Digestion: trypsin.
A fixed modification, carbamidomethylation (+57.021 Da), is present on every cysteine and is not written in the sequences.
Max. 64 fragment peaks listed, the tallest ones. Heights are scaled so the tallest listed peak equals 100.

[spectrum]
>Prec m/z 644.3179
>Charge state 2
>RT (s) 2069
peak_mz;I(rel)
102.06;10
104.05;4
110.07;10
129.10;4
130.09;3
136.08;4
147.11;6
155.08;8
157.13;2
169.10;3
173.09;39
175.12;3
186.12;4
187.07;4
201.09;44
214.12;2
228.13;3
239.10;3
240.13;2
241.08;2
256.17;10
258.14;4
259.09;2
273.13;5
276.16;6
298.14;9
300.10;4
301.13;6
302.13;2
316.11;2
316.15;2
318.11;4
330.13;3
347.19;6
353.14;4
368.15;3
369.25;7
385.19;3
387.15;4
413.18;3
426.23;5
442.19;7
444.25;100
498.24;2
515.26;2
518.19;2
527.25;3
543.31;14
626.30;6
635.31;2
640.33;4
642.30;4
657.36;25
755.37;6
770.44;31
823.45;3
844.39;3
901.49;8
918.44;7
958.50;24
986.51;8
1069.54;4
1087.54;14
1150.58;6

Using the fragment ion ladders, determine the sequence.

The neutral mass is 1286.621 Da for the 2+ precursor at m/z 644.3179.

y ions in order from the C-terminus, measured from water plus a proton (19.018):
y1 147.11: +128.09 = K
y2 276.16: +129.05 = E
y3 347.19: +71.03 = A
y4 444.25: +97.06 = P
y5 543.31: +99.06 = V
y6 657.36: +114.05 = N
y7 770.44: +113.08 = L/I
y8 901.49: +131.05 = M
y9 958.50: +57.01 = G
y10 1087.54: +129.04 = E
From the last y ion to the intact peptide (MH+): 200.09 = a gap that may be A + E (this step gives no order)

Beginning at a proton (1.007), read the b ions from the N-terminus:
b2 201.09: +200.08 = a gap that may be A + E (this step gives no order)
b3 330.13: +129.04 = E
b4 387.15: +57.02 = G
b5 518.19: +131.04 = M
b(n) 844.39: +326.20 = unidentified residues

These singly charged ions give only part of the sequence: <200.08>EGMLNVPAEK. I and L are not distinguished.

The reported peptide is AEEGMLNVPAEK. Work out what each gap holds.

200.08 = AE (calculated 200.080)
Peptide mass: 1286.618 Da (calculated).

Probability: 0.99
Peak identities: 102.06 is immonium E; 104.05 is immonium M; 129.10 is y1-H2O+; 130.09 is y1-NH3+; 147.11 is y1+; 169.10 is PA internal; 173.09 is a2+; 186.12 is NV-CO internal; 187.07 is EG internal; 201.09 is b2+; 214.12 is NV internal; 228.13 is LN internal; 241.08 is EE-H2O internal; 258.14 is y2-H2O+; 259.09 is EE internal; 276.16 is y2+; 298.14 is PAE internal; 300.10 is EGM-H2O internal; 316.11 is EEG internal; 318.11 is EGM internal; 330.13 is b3+; 347.19 is y3+; 387.15 is b4+; 426.23 is y4-H2O+; 444.25 is y4+; 518.19 is b5+; 543.31 is y5+; 635.31 is precursor-H2O++; 640.33 is y6-NH3+; 657.36 is y6+; 770.44 is y7+; 844.39 is b8+; 901.49 is y8+; 958.50 is y9+; 1069.54 is y10-H2O+; 1087.54 is y10+